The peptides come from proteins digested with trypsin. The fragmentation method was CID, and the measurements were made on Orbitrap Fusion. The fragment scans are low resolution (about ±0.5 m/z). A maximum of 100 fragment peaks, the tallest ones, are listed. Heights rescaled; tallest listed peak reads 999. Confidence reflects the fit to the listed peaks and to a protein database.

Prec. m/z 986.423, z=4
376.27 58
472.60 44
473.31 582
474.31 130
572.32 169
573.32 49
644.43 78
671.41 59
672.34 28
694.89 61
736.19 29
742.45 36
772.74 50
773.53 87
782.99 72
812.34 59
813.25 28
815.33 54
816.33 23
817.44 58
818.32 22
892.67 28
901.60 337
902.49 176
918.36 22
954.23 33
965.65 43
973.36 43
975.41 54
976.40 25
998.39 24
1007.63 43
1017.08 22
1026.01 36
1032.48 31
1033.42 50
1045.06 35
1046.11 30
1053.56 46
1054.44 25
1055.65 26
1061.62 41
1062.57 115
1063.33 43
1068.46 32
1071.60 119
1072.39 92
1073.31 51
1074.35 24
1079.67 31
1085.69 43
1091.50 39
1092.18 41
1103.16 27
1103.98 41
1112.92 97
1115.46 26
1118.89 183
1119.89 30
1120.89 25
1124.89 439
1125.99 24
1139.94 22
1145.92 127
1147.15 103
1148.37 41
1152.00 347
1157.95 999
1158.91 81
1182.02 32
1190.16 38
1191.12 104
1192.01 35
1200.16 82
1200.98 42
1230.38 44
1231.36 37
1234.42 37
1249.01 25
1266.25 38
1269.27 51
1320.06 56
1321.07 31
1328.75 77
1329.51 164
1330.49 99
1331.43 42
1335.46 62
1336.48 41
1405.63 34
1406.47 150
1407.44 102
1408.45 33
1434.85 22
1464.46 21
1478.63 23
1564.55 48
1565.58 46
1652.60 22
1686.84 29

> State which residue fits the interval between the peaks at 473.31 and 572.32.
The two peaks differ by 99.01; this matches valine (V), residue mass 99.07.

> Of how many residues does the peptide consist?
The peptide is 33 residues long.

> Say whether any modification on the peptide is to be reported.
Yes, a TMT 6/10/11-plex tag on the N-terminus, carbamidomethylation on C1, carbamidomethylation on C17, carbamidomethylation on C20, carbamidomethylation on C22, carbamidomethylation on C28 and a TMT 6/10/11-plex tag on K33.

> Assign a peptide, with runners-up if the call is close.
* [TMT6plex]-C[Carbamidomethyl]SDGYYGDSTAGTSSDC[Carbamidomethyl]QPC[Carbamidomethyl]PC[Carbamidomethyl]PGGSSC[Carbamidomethyl]AVVPK[TMT6plex]	almost certain, 99%

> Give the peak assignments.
{"y(1)": 376.27, "y(2)": 473.31, "y(2) iso1": 474.31, "y(3)": 572.32, "y(3) iso1": 573.32, "y(4)": 671.41, "y(4) iso1": 672.34, "y(5)": 742.45, "b(5)": 812.34, "b(5) iso1": 813.25, "y(15) 2+": 901.60, "y(6)": 902.49, "b(6)": 975.41, "b(6) iso1": 976.40, "b(7)": 1032.48, "b(18)-H2O 2+": 1062.57, "b(18) 2+": 1071.60, "y(20) 2+": 1190.16, "b(20)-H2O 2+": 1191.12, "b(20) 2+": 1200.16, "b(9)": 1234.42, "b(10)": 1335.46, "b(10) iso1": 1336.48, "b(11)": 1406.47, "b(11) iso1": 1407.44, "b(13)": 1564.55, "b(13) iso1": 1565.58}

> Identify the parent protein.
Laminin subunit gamma-1 (LAMC1, P11047), residues 754 to 786.

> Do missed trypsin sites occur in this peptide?
No missed cleavages.

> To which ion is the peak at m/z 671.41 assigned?
The ion y(4) gives the peak at m/z 671.41; it corresponds to the last 4 residues (VVPK), charge 1+.

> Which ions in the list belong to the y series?
y1, y2, y3, y4, y5, y6, y15 and y20.